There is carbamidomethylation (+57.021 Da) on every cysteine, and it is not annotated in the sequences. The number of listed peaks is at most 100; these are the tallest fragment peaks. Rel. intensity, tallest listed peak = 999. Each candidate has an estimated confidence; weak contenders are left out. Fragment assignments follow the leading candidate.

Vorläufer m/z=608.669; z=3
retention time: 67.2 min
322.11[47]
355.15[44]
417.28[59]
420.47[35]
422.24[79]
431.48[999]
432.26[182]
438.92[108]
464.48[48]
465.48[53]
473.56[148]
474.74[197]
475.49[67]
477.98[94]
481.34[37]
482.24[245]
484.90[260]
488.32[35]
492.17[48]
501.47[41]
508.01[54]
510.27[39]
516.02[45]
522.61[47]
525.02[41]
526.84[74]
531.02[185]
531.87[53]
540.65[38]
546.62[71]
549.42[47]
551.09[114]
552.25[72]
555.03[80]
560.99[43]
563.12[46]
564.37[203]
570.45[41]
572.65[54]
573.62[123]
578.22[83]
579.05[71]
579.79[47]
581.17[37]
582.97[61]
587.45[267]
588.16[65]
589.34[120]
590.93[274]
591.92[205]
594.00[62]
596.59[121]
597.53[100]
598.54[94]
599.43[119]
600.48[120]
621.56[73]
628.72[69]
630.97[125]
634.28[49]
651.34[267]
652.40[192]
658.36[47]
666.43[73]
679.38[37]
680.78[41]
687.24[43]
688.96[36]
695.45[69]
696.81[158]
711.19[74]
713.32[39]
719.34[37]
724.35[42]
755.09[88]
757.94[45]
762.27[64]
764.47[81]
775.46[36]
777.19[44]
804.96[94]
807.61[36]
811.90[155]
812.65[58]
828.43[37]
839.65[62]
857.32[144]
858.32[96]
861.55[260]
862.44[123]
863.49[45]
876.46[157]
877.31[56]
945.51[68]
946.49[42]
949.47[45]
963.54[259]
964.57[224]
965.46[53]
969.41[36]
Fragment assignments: {"y3 +IER": 417.28, "y4 +F": 564.37, "y5 +S": 651.34, "y6 +L": 764.47, "y7 +P": 861.55, "y7²⁺": 431.48, "y8²⁺ +S": 474.74, "y13²⁺": 755.09, "b6": 666.43, "b8 +PL": 876.46, "b8²⁺": 438.92, "b9 +S": 963.54, "b9²⁺": 482.24, "b11²⁺ +PL": 587.45, "b12²⁺ +S": 630.97, "y7+i": 862.44, "b8+i": 877.31}
Hits:
  SEVNHVPLSPLSFIER | very high
Modified residues: none
Calculated monoisotopic mass: 1822.9577 Da
Bond coverage: 8 of 15
Measured neutral mass: 1822.985 Da
Order not shown by the fragments: S1-V3, N4-V6, P7-L8, I14-R16

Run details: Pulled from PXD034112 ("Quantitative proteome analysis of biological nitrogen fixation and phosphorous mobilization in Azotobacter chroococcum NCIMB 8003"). The sample: organism: Azotobacter chroococcum; strain: NCIMB 8003; material: cells. The proteins underwent trypsin digestion. The instrument in this experiment was Orbitrap Fusion; ions were fragmented by CID. Fragment masses are of low resolution, good to about 0.5 m/z.